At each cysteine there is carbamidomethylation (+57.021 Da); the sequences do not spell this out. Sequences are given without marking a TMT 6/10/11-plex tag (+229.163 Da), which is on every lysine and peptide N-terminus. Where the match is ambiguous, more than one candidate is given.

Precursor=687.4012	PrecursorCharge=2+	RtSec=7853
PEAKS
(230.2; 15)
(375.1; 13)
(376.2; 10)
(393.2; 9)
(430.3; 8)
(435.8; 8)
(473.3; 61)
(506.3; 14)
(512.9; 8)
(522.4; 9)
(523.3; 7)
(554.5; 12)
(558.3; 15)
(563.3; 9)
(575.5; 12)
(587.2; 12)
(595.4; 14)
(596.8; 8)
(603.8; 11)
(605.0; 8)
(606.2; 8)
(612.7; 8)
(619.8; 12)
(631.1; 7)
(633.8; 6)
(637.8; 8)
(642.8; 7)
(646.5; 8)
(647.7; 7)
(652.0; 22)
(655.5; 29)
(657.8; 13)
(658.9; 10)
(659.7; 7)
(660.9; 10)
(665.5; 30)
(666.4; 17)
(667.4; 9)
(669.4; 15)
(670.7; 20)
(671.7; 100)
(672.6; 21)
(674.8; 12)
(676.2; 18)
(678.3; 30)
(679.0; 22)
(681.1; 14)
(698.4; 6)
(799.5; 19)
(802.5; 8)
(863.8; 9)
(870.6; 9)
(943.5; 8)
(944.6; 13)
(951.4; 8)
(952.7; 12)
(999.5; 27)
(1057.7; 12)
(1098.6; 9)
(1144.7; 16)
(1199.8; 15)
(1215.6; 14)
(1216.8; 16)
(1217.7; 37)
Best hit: SLQQLAEVTR (99%)
Error: +0.1 ppm
Share of listed intensity explained: 20%
Bond coverage: 8 of 9
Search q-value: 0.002
Taxon: Rattus norvegicus
Termini: one end was not made by the enzyme
Order not fixed by the main ion series: Q4-L5
Interpreted peaks:
y3 375.1
y5 575.5
y8 944.6
y9 1057.7
b2 430.3
b3 558.3
b5 799.5
b6 870.6
b7 999.5
b8 1098.6
b9 1199.8
b4-NH3 669.4
precursor-H2O(2+) 678.3

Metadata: Sampled organism(s): Rattus norvegicus. Recorded for this sample: strain: Han Wistar (RjHan:WI); time: 12 weeks on diet; diet: CDAA and CSAA animals mixed in one TMT plex. Protease used: trypsin. Setup: Orbitrap Fusion Lumos, CID. Fragments were measured at unit resolution, so match them within 0.5 m/z.